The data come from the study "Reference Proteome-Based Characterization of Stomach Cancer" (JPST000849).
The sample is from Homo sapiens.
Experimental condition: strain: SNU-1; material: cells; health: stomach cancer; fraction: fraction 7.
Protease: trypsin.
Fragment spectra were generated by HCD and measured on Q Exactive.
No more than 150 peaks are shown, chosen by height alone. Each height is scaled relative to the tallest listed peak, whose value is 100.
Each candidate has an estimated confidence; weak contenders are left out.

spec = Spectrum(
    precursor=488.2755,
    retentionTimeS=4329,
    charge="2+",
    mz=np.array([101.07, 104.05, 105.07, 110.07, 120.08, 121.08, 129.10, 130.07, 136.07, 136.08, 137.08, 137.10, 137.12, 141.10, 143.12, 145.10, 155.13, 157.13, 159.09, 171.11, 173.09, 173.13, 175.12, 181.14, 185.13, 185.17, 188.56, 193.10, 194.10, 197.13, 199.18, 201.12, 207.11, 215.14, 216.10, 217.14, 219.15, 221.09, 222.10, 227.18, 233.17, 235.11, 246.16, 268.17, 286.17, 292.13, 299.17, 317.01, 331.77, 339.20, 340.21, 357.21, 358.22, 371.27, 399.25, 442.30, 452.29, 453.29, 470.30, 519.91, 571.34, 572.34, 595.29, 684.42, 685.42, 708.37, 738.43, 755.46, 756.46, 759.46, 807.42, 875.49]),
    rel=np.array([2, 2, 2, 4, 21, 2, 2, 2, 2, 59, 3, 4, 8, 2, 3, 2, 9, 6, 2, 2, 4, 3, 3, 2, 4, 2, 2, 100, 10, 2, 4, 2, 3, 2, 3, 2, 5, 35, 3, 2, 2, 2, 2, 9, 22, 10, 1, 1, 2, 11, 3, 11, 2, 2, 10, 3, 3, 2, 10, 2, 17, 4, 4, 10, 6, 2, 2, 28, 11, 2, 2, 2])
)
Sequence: GYALTAIMK[+8.0142], probability 80% / GYALTALMK[+8.0142], probability 20%
Neutral mass: 974.536 Da
Peak labels (first sequence): 104.05 [immonium M], 136.08 [immonium Y], 137.08 [immonium Y isotope], 137.12 [y1-H2O], 145.10 [int(TA-CO)], 155.13 [y1], 157.13 [int(AL-CO)], 173.09 [int(TA)], 185.13 [int(AL)], 193.10 [a2], 194.10 [a2 isotope], 197.13 [int(LT-H2O)], 207.11 [int(YA-CO)], 215.14 [int(LT)], 221.09 [b2], 222.10 [b2 isotope], 235.11 [int(YA)], 286.17 [y2], 292.13 [b3], 357.21 [int(ALTA)], 358.22 [int(ALTA) isotope], 399.25 [y3], 571.34 [y5], 572.34 [y5 isotope], 684.42 [y6], 738.43 [y7-NH3], 755.46 [y7], 756.46 [y7 isotope]